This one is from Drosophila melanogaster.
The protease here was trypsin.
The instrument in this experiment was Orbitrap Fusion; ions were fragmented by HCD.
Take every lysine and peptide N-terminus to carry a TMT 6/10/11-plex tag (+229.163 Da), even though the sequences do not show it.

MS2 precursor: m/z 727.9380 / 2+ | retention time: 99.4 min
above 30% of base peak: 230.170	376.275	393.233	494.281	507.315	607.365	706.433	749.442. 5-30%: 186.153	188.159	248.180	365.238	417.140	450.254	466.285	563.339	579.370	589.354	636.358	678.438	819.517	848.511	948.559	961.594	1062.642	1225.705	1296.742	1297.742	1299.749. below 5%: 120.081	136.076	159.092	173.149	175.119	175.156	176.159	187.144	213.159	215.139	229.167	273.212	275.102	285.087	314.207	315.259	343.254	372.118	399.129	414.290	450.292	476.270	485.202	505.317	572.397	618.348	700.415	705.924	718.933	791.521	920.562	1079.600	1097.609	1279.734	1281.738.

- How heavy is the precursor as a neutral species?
  (m/z − 1.00728) × 2 = 1453.861 Da.

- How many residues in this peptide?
  8 residues in total.

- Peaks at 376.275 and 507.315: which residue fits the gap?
  The match is methionine (M): gap 131.040, residue mass 131.040.

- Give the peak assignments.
  y1 +K at 376.275, y2 +M at 507.315, y3 +E at 636.358, y4 +L at 749.442, y5 +V at 848.511, y6 +L at 961.594, y7 +T at 1062.642, b1 +Y at 393.233, b2 +T at 494.281, b3 +L at 607.365, b4 +V at 706.433, b5 +L at 819.517, b6 +E at 948.559, b7 +M at 1079.600, y3-H2O at 618.348, b2-H2O at 476.270, b3-H2O at 589.354, a1 at 365.238, a2 at 466.285, a3 at 579.370, a4 at 678.438, a5 at 791.521, a6 at 920.562, prec-H2O^2 at 718.933, internal-TL-CO at 187.144, internal-LV at 213.159, internal-TL at 215.139, internal-TLV at 314.207, immonium Y at 136.076, cleaved tag at 230.170

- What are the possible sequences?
  YTLVLEMK
Confidence in the match: near certain

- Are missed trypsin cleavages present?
  It has none.

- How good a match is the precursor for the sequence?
  Theory gives m/z 727.9383; the error is then -0.4 ppm.

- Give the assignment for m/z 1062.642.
  The identity of the m/z 1062.642 peak is y7: the last 7 residues (TLVLEMK), charge 1+.